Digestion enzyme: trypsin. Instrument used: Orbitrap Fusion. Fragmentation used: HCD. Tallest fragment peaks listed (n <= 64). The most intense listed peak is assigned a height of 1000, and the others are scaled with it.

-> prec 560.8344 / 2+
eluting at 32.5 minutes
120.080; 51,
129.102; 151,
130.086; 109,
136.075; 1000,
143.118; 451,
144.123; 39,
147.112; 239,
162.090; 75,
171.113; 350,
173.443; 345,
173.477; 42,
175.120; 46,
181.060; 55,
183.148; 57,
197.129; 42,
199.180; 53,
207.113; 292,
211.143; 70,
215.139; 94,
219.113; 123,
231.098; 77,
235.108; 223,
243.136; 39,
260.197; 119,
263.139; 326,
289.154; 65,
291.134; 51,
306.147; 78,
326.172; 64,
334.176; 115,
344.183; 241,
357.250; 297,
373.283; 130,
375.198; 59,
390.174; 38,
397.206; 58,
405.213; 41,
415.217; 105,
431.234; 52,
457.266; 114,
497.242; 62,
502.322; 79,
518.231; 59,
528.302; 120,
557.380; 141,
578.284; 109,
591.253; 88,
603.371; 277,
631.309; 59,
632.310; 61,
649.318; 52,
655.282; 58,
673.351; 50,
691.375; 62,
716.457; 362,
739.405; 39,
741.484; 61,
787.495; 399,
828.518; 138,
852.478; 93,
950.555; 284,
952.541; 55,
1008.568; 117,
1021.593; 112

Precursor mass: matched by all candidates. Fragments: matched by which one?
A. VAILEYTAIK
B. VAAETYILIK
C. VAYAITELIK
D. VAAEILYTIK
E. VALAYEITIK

The answer is C.

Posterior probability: 99%
Fragment assignments: 147.112: y1+, 260.197: y2+, 373.283: y3+, 502.322: y4+, 603.371: y5+, 716.457: y6+, 787.495: y7+, 950.555: y8+, 1021.593: y9+, 171.113: b2+, 334.176: b3+, 405.213: b4+, 129.102: y1-H2O+, 130.086: y1-NH3+, 143.118: a2+, 197.129: IT-H2O internal, 207.113: AY-CO internal, 215.139: IT internal, 231.098: TE internal, 235.108: AY internal, 243.136: EL internal, 306.147: AYA internal, 326.172: ITE-H2O internal, 344.183: ITE internal, 415.217: AITE internal, 457.266: ITEL internal, 136.075: immonium Y, 144.123: a2+ iso1